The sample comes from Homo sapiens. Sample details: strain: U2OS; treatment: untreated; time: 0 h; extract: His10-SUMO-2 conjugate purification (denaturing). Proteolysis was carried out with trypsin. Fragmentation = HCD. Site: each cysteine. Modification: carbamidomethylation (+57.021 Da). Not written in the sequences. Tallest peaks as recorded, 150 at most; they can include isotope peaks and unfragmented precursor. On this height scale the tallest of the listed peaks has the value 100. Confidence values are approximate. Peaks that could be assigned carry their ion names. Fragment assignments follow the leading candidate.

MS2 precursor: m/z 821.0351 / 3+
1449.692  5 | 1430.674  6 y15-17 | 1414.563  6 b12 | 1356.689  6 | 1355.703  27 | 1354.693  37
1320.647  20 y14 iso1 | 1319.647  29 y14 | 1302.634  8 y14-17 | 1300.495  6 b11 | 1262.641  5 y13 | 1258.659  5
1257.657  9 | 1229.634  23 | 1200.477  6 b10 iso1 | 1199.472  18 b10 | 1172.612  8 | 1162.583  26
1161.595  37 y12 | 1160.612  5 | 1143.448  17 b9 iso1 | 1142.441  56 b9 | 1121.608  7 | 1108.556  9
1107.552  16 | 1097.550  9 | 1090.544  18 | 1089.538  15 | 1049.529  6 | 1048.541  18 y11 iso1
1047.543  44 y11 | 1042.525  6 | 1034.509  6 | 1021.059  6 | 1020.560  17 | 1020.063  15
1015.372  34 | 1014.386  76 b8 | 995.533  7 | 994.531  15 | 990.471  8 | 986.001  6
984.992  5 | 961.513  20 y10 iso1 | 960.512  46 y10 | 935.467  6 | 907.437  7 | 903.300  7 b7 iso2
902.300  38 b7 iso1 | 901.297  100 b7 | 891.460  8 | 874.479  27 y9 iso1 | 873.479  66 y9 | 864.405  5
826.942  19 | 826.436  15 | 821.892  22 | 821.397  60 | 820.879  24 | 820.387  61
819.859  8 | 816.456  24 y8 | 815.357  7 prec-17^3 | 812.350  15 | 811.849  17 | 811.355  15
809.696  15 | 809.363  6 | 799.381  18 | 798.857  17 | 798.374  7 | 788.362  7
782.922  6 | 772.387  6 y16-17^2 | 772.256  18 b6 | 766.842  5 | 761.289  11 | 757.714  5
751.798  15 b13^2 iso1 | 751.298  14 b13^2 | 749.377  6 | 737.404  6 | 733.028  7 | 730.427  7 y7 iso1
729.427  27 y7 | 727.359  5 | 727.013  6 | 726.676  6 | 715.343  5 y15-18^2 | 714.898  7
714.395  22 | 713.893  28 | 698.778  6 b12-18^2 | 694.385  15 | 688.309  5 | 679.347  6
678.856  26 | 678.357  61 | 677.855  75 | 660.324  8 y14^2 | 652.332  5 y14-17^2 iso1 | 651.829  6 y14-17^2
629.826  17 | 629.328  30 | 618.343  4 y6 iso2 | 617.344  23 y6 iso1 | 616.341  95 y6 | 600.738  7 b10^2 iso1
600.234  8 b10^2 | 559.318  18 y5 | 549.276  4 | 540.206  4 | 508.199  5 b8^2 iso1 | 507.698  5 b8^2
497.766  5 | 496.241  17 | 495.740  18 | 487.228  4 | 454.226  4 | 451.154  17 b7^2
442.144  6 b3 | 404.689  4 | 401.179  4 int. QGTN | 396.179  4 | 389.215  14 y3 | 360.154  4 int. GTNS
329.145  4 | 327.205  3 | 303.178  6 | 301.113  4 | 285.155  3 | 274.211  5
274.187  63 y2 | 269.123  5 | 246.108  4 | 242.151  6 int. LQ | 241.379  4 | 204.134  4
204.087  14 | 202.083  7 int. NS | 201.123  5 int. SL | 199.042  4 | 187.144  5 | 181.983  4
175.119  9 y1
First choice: [Acetyl]-M[Oxidation]DHTDNELQGTNSSGSLGGLDVR
ID confidence: 99%
PTMs: acetylation on the N-terminus and oxidation on M1 | Calculated monoisotopic mass: 2460.0823 Da | Precursor mass error: +0.5 ppm | Share of listed intensity explained: 48% | Taxon: Homo sapiens | Order taken from the database: M1-H3, T4-N6, G19-L20